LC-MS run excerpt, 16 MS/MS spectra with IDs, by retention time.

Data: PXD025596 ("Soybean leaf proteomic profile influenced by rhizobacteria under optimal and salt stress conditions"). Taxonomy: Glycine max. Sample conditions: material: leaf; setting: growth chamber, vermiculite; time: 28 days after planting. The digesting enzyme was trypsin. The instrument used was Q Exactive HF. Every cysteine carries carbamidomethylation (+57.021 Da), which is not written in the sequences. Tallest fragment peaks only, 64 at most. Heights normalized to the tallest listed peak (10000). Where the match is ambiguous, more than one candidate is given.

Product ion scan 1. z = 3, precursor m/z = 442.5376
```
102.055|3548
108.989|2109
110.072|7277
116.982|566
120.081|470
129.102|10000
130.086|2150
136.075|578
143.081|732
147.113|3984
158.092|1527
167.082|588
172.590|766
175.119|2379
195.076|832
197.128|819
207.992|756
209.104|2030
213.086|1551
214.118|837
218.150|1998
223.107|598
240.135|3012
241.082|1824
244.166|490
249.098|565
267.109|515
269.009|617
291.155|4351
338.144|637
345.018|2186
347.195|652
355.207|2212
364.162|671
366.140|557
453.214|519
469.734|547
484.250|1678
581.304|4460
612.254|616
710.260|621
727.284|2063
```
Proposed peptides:
* EEEKNDPEHAK - almost certain
Bonds covered: 6 of 10
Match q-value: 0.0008
Measured neutral mass: 1324.591 Da
Fragment ions: 129.10 (y1-H2O) | 110.07 (imm. H) | 581.30 (y5) | 291.16 (y5(2+)) | 147.11 (y1) | 102.06 (a1) | 355.21 (y3) | 130.09 (y1-NH3) | 727.28 (b6-H2O) | 209.10 (int HA) | 218.15 (y2) | 241.08 (b2-H2O) | 484.25 (y4) | 213.09 (int DP) | 364.16 (int PEH) | 338.14 (int EHA) | 249.10 (int EH-H2O) | 469.73 (y8(2+)) | 267.11 (int EH)

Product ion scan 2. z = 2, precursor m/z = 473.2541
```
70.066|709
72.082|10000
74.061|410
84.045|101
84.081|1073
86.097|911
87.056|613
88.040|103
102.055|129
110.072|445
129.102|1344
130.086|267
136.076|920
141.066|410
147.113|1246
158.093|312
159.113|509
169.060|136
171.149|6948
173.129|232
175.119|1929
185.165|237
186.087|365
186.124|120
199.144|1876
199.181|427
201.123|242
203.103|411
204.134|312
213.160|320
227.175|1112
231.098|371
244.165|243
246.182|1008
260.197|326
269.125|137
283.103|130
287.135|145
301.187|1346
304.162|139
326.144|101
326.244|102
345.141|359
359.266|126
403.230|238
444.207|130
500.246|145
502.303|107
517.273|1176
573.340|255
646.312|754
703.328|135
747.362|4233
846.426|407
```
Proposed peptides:
* VVTENVER - almost certain
Bonds covered: 7 of 7
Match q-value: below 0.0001
Measured neutral mass: 944.494 Da
Fragment ions: 72.08 (imm. V) | 171.15 (a2) | 747.36 (y6) | 175.12 (y1) | 199.14 (b2) | 517.27 (y4) | 646.31 (y5) | 87.06 (imm. N) | 203.10 (int TE-CO) | 74.06 (imm. T) | 846.43 (y7) | 231.10 (int TE) | 345.14 (int TEN) | 158.09 (y1-NH3) | 201.12 (int VT) | 403.23 (y3) | 173.13 (int VT-CO) | 500.25 (y4-NH3) | 287.14 (y2-NH3) | 304.16 (y2) | 444.21 (int VTEN) | 102.06 (imm. E) | 84.05 (imm. E-H2O)

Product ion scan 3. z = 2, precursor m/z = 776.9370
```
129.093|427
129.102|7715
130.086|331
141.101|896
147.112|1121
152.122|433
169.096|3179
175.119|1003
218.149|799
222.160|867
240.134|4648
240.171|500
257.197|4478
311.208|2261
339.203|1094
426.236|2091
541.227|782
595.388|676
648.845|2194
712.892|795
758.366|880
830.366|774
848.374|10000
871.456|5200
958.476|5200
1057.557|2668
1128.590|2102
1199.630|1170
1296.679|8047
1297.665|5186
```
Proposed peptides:
* KKPAAVSPANEELAK - almost certain
Bonds covered: 9 of 14
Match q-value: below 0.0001
Measured neutral mass: 1551.859 Da
Fragment ions: 1296.68 (y13) | 129.10 (y1-H2O) | 871.46 (y8) | 958.48 (y9) | 240.13 (int PAA) | 257.20 (b2) | 169.10 (int PA) | 1057.56 (y10) | 648.85 (y13(2+)) | 1128.59 (y11) | 426.24 (int PAAVS) | 1199.63 (y12) | 147.11 (y1) | 339.20 (int PAAV) | 141.10 (int PA-CO) | 218.15 (y2) | 712.89 (y14(2+)) | 541.23 (int PANEE) | 595.39 (b6) | 240.17 (b2-NH3) | 130.09 (y1-NH3)

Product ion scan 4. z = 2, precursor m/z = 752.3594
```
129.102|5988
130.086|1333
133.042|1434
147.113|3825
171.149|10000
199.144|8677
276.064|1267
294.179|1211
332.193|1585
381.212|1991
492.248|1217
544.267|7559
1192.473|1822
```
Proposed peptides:
* VVIDCATSNPDGQK - highly likely
Bonds covered: 5 of 13
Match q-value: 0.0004
Measured neutral mass: 1502.704 Da
Fragment ions: 171.15 (a2) | 199.14 (b2) | 544.27 (y5) | 129.10 (y1-H2O) | 147.11 (y1) | 1192.47 (y11) | 332.19 (y3) | 133.04 (imm. C(cam)) | 130.09 (y1-NH3) | 276.06 (int DC)

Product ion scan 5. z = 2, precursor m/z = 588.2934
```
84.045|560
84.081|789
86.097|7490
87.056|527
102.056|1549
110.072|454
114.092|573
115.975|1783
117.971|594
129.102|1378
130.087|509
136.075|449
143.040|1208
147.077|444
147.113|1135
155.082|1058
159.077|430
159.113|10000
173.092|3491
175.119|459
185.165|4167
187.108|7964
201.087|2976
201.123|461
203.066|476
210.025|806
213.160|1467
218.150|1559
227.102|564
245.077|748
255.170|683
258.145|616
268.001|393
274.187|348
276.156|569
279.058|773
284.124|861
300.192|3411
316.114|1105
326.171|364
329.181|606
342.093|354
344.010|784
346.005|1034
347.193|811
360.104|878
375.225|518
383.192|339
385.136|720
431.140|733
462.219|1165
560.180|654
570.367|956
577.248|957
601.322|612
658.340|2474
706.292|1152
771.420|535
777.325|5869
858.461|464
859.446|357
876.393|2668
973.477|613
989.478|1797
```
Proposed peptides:
* SVLVAEDDEAK - almost certain
Bonds covered: 9 of 10
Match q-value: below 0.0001
Measured neutral mass: 1174.572 Da
Fragment ions: 159.11 (a2) | 187.11 (b2) | 86.10 (imm. L/I) | 777.33 (y7) | 185.17 (int VL-CO) | 300.19 (b3) | 876.39 (y8) | 989.48 (y9) | 218.15 (y2) | 102.06 (imm. E) | 213.16 (int VL) | 129.10 (y1-H2O) | 462.22 (y4) | 706.29 (y6) | 147.11 (y1) | 577.25 (y5) | 360.10 (int EDD) | 347.19 (y3) | 84.08 (imm. K-NH3) | 245.08 (int ED) | 431.14 (int AEDD) | 329.18 (y3-H2O) | 84.05 (imm. E-H2O) | 130.09 (y1-NH3) | 201.12 (y2-NH3) | 342.09 (int EDD-H2O)
Probably mixed in: AEDSIGPEVEK [z=2] - 201.09 (b2) | 276.16 (y2) | 316.11 (b3) | 375.23 (y3) | 601.32 (y5) | 658.34 (y6) | 771.42 (y7) | 858.46 (y8) | 973.48 (y9)

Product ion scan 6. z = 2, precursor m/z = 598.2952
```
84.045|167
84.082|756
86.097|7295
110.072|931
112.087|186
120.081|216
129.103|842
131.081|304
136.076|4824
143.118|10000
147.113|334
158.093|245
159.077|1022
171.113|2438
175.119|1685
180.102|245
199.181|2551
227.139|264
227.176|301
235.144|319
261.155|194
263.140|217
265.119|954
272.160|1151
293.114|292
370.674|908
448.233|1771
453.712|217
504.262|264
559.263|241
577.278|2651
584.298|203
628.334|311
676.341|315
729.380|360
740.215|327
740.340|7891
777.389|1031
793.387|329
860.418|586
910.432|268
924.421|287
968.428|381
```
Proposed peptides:
* SALM(+15.99)TTATPMR - almost certain
Bonds covered: 7 of 10
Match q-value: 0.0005
Protein match: Cucumisin (LOC100793805, K7M592)
Protein's organism: Glycine max
Measured neutral mass: 1194.576 Da
Fragment ions: 86.10 (imm. L/I) | 175.12 (y1) | 272.16 (b3) | 777.39 (y7) | 159.08 (b2) | 729.38 (b8-CH4SO) | 793.39 (b8) | 676.34 (y6) | 628.33 (b7-CH4SO) | 131.08 (a2) | 924.42 (y8) | 504.26 (y4) | 158.09 (y1-NH3) | 453.71 (y8-H2O(2+)) | 112.09 (imm. R-NH3)

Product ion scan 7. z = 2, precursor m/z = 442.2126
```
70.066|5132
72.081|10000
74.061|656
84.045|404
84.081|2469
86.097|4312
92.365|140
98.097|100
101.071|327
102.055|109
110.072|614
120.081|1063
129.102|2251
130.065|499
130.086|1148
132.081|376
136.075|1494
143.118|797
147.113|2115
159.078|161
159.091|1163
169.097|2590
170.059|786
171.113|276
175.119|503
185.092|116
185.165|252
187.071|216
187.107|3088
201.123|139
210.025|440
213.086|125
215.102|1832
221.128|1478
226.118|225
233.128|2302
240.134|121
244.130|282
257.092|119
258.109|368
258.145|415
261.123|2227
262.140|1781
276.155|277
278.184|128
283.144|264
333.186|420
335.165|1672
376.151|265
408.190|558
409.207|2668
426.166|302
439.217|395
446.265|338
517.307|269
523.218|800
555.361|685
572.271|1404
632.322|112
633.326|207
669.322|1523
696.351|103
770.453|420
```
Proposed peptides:
* VDPYFDK - almost certain
Bonds covered: 5 of 6
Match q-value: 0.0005
Measured neutral mass: 882.411 Da
Fragment ions: 72.08 (imm. V) | 70.07 (imm. P) | 187.11 (a2) | 409.21 (y3) | 84.08 (imm. K-NH3) | 233.13 (int PY-CO) | 129.10 (y1-H2O) | 261.12 (int PY) | 147.11 (y1) | 215.10 (b2) | 262.14 (y2) | 335.17 (y5(2+)) | 669.32 (y5) | 136.08 (imm. Y) | 572.27 (y4) | 130.09 (y1-NH3) | 120.08 (imm. F) | 523.22 (int DPYF) | 408.19 (int PYF) | 426.17 (int YFD) | 244.13 (y2-H2O) | 376.15 (int DPY) | 213.09 (int DP) | 185.09 (int DP-CO)

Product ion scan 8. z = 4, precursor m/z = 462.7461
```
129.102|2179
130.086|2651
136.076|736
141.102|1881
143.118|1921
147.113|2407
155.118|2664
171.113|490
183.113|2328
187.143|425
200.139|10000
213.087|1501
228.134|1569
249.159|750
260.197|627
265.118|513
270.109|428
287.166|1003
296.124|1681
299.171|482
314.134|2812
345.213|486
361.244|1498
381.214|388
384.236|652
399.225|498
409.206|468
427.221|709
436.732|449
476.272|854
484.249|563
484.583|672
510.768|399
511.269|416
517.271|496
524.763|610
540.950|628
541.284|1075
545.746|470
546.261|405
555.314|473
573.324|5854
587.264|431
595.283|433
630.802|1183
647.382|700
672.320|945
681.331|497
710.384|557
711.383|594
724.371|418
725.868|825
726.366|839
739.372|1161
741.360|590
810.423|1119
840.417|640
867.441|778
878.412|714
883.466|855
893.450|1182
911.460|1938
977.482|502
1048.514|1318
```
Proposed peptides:
* NIAVGRPEEATHPDTLK - almost certain
Bonds covered: 9 of 16
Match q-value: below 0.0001
Measured neutral mass: 1846.955 Da
Fragment ions: 200.14 (a2) | 573.32 (y5) | 314.13 (int PDT) | 130.09 (y1-NH3) | 147.11 (y1) | 129.10 (y1-H2O) | 143.12 (int AV-CO) | 296.12 (int PDT-H2O) | 228.13 (b2) | 213.09 (int PD) | 361.24 (y3) | 541.28 (y15(3+) M+1) | 287.17 (y5(2+)) | 476.27 (y4) | 726.37 (y13(2+) M+1) | 725.87 (y13(2+)) | 427.22 (int PDTL) | 484.58 (y13(3+) M+1) | 384.24 (int AVGR) | 540.95 (y15(3+)) | 260.20 (y2) | 484.25 (y13(3+)) | 710.38 (y6) | 517.27 (y14(3+)) | 171.11 (int AV) | 299.17 (b3) | 555.31 (y5-H2O) | 381.21 (b4-NH3)

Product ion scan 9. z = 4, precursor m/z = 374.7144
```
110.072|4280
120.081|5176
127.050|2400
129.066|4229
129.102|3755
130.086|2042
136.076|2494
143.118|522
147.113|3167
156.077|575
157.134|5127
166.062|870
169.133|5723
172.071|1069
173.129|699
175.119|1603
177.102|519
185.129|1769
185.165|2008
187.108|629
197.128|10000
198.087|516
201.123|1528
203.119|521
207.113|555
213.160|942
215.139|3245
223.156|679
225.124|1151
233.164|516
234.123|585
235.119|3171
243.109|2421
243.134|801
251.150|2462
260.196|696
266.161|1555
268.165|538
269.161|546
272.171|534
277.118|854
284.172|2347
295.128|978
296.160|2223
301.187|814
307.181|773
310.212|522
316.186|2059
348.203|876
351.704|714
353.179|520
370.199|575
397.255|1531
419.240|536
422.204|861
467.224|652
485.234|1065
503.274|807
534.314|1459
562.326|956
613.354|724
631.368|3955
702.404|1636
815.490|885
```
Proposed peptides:
* EIAGNPVIAPHLHK - almost certain
Bonds covered: 9 of 13
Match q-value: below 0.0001
Protein match: starch synthase (LOC100801729, I1M0Z8)
Protein's organism: Glycine max
Measured neutral mass: 1494.828 Da
Fragment ions: 110.07 (imm. H) | 631.37 (y5) | 129.10 (y1-H2O) | 215.14 (a2) | 147.11 (y1) | 243.11 (int AGN) | 284.17 (y2) | 296.16 (b3-H2O) | 316.19 (y5(2+)) | 130.09 (y1-NH3) | 702.40 (y6) | 266.16 (y2-H2O) | 397.26 (y3) | 534.31 (y4) | 225.12 (b2-H2O) | 485.23 (b5) | 815.49 (y7) | 348.20 (int PHL) | 243.13 (b2) | 351.70 (y6(2+)) | 467.22 (b5-H2O) | 419.24 (int IAPH) | 310.21 (int PVI) | 353.18 (b4-H2O)

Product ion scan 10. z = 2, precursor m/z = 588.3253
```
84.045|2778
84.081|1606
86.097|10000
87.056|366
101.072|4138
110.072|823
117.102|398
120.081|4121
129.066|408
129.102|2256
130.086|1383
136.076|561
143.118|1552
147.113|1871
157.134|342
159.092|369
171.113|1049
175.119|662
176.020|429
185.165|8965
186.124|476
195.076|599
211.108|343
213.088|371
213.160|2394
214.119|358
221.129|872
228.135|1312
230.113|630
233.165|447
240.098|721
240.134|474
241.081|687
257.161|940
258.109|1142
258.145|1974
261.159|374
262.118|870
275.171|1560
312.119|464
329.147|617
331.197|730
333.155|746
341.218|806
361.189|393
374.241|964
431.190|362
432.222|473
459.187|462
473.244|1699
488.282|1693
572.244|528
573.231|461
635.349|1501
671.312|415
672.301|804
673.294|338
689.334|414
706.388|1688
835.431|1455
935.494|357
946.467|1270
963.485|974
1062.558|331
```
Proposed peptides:
* LVQEAFNVQK - almost certain
Bonds covered: 9 of 9
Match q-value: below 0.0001
Measured neutral mass: 1174.636 Da
Fragment ions: 86.10 (imm. L/I) | 185.17 (a2) | 101.07 (imm. Q) | 120.08 (imm. F) | 84.05 (imm. E-H2O) | 213.16 (b2) | 129.10 (y1-H2O) | 258.15 (y2-NH3) | 147.11 (y1) | 473.24 (y8-H2O(2+)) | 488.28 (y4) | 706.39 (y6) | 84.08 (imm. K-NH3) | 275.17 (y2) | 635.35 (y5) | 835.43 (y7) | 130.09 (y1-NH3) | 228.14 (int VQ) | 946.47 (y8-NH3) | 258.11 (int QE) | 963.49 (y8) | 374.24 (y3) | 257.16 (y2-H2O) | 262.12 (int FN) | 341.22 (b3) | 333.16 (int AFN) | 240.10 (int QE-H2O) | 230.11 (int QE-CO) | 329.15 (int QEA) | 186.12 (int NV-CO) | 432.22 (int AFNV) | 361.19 (int FNV) | 87.06 (imm. N) | 214.12 (int NV) | 1062.56 (y9)

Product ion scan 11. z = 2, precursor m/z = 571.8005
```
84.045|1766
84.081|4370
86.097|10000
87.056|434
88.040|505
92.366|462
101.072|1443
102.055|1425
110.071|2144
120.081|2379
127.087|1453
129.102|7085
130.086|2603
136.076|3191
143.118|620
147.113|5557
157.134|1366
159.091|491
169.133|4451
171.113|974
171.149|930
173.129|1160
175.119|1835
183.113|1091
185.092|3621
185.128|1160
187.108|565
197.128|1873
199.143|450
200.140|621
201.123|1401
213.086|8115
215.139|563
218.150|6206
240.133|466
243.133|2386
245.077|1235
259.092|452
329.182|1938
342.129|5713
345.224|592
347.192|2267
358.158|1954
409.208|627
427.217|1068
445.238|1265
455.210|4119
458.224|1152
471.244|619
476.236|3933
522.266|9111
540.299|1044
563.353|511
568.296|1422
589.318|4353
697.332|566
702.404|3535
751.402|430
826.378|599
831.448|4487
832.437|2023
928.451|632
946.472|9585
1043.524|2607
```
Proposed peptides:
* VPDELLEEAK - almost certain
Bonds covered: 9 of 9
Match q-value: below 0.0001
Protein match: Proteasome subunit alpha type-3 (C6TMD6)
Protein's organism: Glycine max
Measured neutral mass: 1141.586 Da
Fragment ions: 86.10 (imm. L/I) | 946.47 (y8) | 522.27 (y9(2+)) | 213.09 (int PD) | 129.10 (y1-H2O) | 218.15 (y2) | 342.13 (int PDE) | 147.11 (y1) | 831.45 (y7) | 169.13 (a2) | 84.08 (imm. K-NH3) | 589.32 (y5) | 455.21 (int PDEL) | 476.24 (y4) | 185.09 (int PD-CO) | 702.40 (y6) | 1043.52 (y9) | 130.09 (y1-NH3) | 243.13 (int EL) | 347.19 (y3) | 358.16 (int DEL) | 329.18 (y3-H2O) | 197.13 (b2) | 84.05 (imm. E-H2O) | 102.06 (imm. E) | 568.30 (int PDELL) | 201.12 (y2-NH3) | 245.08 (int DE) | 458.22 (y4-H2O) | 200.14 (y2-H2O) | 471.24 (int DELL) | 215.14 (int EL-CO) | 88.04 (imm. D) | 259.09 (int EE)

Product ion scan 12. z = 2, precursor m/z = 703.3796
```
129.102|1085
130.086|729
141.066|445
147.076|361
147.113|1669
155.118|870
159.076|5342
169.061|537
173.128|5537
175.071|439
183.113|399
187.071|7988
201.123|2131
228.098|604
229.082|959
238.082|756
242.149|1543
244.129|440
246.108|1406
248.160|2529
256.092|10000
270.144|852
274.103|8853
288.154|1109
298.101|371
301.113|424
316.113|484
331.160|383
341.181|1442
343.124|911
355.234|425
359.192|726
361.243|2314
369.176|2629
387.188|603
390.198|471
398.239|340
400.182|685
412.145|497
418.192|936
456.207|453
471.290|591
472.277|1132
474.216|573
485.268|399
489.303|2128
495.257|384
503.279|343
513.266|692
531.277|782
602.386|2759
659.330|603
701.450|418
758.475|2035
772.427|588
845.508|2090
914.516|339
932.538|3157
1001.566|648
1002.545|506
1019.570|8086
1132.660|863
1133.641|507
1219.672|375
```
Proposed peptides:
* DASISSSGVLQLTK - almost certain
Bonds covered: 12 of 13
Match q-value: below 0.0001
Measured neutral mass: 1404.745 Da
Fragment ions: 256.09 (b3-H2O) | 274.10 (b3) | 1019.57 (y10) | 187.07 (b2) | 173.13 (int SI-CO) | 159.08 (a2) | 932.54 (y9) | 602.39 (y5) | 369.18 (b4-H2O) | 248.16 (y2) | 361.24 (y3) | 201.12 (int SI) | 489.30 (y4) | 845.51 (y8) | 758.48 (y7) | 147.11 (y1) | 242.15 (int LQ) | 246.11 (a3) | 472.28 (y4-NH3) | 288.15 (int SIS) | 129.10 (y1-H2O) | 1132.66 (y11) | 270.14 (int SIS-H2O) | 130.09 (y1-NH3) | 359.19 (a4) | 1001.57 (y10-H2O) | 387.19 (b4) | 471.29 (y4-H2O) | 474.22 (b5) | 169.06 (b2-H2O) | 1002.55 (y10-NH3) | 456.21 (b5-H2O) | 244.13 (int SGV) | 175.07 (int SS) | 355.23 (int LQL) | 701.45 (y6) | 183.11 (int SI-H2O) | 331.16 (int SSGV) | 147.08 (int SS-CO) | 398.24 (int GVLQ)

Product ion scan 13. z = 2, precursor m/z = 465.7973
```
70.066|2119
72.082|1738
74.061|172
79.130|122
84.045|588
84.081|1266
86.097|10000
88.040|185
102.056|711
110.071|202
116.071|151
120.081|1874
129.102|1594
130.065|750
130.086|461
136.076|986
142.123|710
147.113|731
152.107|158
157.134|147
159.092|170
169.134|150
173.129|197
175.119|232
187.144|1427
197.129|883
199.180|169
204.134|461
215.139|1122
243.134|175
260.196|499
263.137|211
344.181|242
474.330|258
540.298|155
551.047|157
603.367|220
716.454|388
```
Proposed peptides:
* LTLETLLK - almost certain
Bonds covered: 5 of 7
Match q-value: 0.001
Protein match: Nitrate reductase (LOC100818103, I1MAM4)
Protein's organism: Glycine max
Measured neutral mass: 929.580 Da
Fragment ions: 86.10 (imm. L/I) | 129.10 (y1-H2O) | 187.14 (a2) | 84.08 (imm. K-NH3) | 215.14 (b2) | 197.13 (b2-H2O) | 147.11 (y1) | 102.06 (imm. E) | 84.05 (imm. E-H2O) | 260.20 (y2) | 130.09 (y1-NH3) | 716.45 (y6) | 474.33 (y4) | 344.18 (int TLE) | 603.37 (y5) | 243.13 (int LE) | 74.06 (imm. T) | 540.30 (b5-H2O)

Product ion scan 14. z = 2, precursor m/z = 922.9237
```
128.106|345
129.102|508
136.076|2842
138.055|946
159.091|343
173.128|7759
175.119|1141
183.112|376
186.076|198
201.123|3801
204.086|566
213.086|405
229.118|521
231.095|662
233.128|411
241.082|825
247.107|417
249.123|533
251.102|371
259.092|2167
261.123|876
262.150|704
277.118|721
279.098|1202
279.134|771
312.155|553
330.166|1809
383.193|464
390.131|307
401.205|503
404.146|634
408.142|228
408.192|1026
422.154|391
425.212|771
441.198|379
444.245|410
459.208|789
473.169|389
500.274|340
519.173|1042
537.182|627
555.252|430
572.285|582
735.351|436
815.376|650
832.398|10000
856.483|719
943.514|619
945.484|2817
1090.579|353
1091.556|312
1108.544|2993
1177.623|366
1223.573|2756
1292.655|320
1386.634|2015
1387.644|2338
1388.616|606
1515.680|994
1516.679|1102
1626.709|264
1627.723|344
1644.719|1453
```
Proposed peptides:
* TVEEYDYLPYFYSR - almost certain
Bonds covered: 12 of 13
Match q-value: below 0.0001
Measured neutral mass: 1843.833 Da
Fragment ions: 832.40 (y6) | 173.13 (a2) | 201.12 (b2) | 1108.54 (y8) | 136.08 (imm. Y) | 945.48 (y7) | 1223.57 (y9) | 1387.64 (y10 M+1) | 259.09 (int EE) | 1386.63 (y10) | 330.17 (b3) | 1644.72 (y12) | 279.10 (int YD) | 175.12 (y1) | 1516.68 (y11 M+1) | 408.19 (y3-NH3) | 1515.68 (y11) | 261.12 (int PY) | 241.08 (int EE-H2O) | 459.21 (b4) | 425.21 (y3) | 262.15 (y2) | 231.10 (int EE-CO) | 815.38 (y6-NH3) | 404.15 (int EEY-H2O) | 537.18 (int EEYD) | 572.29 (y4) | 312.16 (b3-H2O) | 229.12 (int VE) | 735.35 (y5) | 555.25 (y4-NH3) | 233.13 (int PY-CO) | 422.15 (int EEY) | 441.20 (b4-H2O) | 183.11 (b2-H2O) | 251.10 (int YS) | 1627.72 (y12-H2O M+1) | 390.13 (int EYD-H2O) | 1626.71 (y12-H2O) | 408.14 (int EYD)

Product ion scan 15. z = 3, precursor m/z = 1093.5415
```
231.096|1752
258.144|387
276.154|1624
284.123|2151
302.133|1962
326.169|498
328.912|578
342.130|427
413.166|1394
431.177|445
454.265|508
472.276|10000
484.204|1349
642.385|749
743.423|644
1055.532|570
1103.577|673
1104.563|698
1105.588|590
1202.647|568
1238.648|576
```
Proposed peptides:
* AETEAGDEGPIVTEADIQHIVSSWTGIPVEK - highly likely
Bonds covered: 10 of 30
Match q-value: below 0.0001
Protein match: Clp R domain-containing protein (LOC100804035, I1KBY3)
Protein's organism: Glycine max
Measured neutral mass: 3277.603 Da
Fragment ions: 472.28 (y4) | 284.12 (b3-H2O) | 302.13 (b3) | 231.10 (int ET) | 276.15 (y2) | 413.17 (b4-H2O) | 484.20 (b5-H2O) | 642.39 (y6) | 1103.58 (y10) | 743.42 (y7) | 1238.65 (y23(2+)) | 1055.53 (y19(2+)) | 1202.65 (y11) | 454.27 (y4-H2O) | 326.17 (int PVE) | 431.18 (b4) | 258.14 (y2-H2O)

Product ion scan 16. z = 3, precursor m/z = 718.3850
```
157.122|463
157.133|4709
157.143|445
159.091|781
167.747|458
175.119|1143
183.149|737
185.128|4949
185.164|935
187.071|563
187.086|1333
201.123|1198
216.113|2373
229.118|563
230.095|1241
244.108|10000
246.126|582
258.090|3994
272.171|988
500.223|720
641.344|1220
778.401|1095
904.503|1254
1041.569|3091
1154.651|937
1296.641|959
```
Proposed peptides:
* ALVGEEAESLIHLFCIVPR - highly likely
Bonds covered: 6 of 18
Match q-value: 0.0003
Protein match: DUF6817 domain-containing protein (LOC100806152, C6TLE4)
Protein's organism: Glycine max
Measured neutral mass: 2152.133 Da
Fragment ions: 185.13 (b2) | 157.13 (a2) | 1041.57 (y8) | 904.50 (y7) | 175.12 (y1) | 272.17 (y2) | 1154.65 (y9)